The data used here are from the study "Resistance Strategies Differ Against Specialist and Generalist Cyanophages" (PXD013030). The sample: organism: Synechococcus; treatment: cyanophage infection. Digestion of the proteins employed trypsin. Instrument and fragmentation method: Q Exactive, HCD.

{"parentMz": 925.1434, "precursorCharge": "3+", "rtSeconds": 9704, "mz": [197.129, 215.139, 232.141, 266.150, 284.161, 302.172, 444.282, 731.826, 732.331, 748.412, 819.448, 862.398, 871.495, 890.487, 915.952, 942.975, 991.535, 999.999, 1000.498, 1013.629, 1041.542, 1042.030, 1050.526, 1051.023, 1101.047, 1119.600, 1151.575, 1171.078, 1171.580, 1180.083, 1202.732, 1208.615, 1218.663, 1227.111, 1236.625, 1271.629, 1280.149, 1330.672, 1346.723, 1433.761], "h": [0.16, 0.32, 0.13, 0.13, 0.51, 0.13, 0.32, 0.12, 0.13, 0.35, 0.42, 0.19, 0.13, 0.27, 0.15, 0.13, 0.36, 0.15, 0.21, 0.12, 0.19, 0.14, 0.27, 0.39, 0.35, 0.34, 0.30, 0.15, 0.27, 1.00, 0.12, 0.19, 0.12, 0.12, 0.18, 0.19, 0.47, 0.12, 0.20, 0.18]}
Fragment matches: y2+ 232.141 | y7+ 748.412 | y8+ 819.448 | y9+ 890.487 | y10+ 991.535 | y11+ 1119.600 | y12+ 1218.663 | y14+ 1346.723 | y18++ 942.975 | y19++ 999.999 | y20++ 1050.526 | y21++ 1101.047 | y22++ 1151.575 | y23++ 1180.083 | y24++ 1236.625 | y25++ 1280.149 | y26++ 1330.672 | b2+ 215.139 | b3+ 302.172 | b25++ 1271.629 | y23-H2O++ 1171.078 | y23-NH3++ 1171.580 | b2-H2O+ 197.129 | b3-H2O+ 284.161 | y19++ isotope 1000.498 | y20++ isotope 1051.023
Match: ITSLGTTTNWTNHGAVQTAAGNFVVGR
Match probability: 0.99
Mods: none; Calculated monoisotopic mass: 2772.3943 Da; Error: +5.1 ppm; Explained intensity: 77%; Bonds covered: 17 of 26; Order taken from the database: W10-H13, G14-A15, G21-V25, G26-R27